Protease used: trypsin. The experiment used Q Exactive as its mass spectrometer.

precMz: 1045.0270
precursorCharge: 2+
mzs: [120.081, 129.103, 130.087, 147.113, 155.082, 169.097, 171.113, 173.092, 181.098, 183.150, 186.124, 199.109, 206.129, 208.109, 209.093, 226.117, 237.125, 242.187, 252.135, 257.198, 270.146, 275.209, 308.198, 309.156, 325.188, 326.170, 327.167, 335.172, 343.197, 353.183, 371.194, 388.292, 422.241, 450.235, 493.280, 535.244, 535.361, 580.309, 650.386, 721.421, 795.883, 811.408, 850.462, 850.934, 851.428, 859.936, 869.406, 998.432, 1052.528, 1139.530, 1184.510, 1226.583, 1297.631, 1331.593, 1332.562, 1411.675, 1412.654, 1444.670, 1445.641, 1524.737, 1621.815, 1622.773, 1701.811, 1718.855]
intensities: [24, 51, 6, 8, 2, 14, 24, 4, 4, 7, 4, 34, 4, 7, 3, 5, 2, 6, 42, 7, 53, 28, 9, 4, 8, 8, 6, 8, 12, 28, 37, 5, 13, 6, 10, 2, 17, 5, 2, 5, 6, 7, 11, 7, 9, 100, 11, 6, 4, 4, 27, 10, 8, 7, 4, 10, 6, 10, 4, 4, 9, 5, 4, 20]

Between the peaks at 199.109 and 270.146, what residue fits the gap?
The match is alanine (A): gap 71.037, residue mass 71.037.

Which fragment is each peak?
147.11 y(1)
275.21 y(2)
388.29 y(3)
535.36 y(4)
650.39 y(5)
721.42 y(6)
850.46 y(7)
1052.53 y(9)
1226.58 y(11)
1297.63 y(12)
1411.68 y(13)
1524.74 y(14)
1621.82 y(15)
811.41 y(15)++
1718.86 y(16)
859.94 y(16)++
199.11 b(2)
270.15 b(3)
371.19 b(4)
129.10 y(1)-H2O
130.09 y(1)-NH3
257.20 y(2)-H2O
1701.81 y(16)-NH3
850.93 y(16)-H2O++
851.43 y(16)-NH3++
181.10 b(2)-H2O
252.14 b(3)-H2O
353.18 b(4)-H2O
450.24 b(5)-H2O
171.11 a(2)
343.20 a(4)
155.08 internal AT-H2O
169.10 internal PA
173.09 internal AT
242.19 internal IK
308.20 internal PPI
325.19 internal PIN
422.24 internal PPIN
493.28 internal PPINA
580.31 internal PPINAS
120.08 immonium F

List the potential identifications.
TPATPPINASSSDEADFIKK
P(correct): 99%

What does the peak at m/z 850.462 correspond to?
The ion observed at m/z 850.462 is y(7). It represents the last 7 residues (EADFIKK), charge 1+.

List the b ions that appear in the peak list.
b2, b3 and b4.

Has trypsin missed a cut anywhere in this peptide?
1 in total, after K19.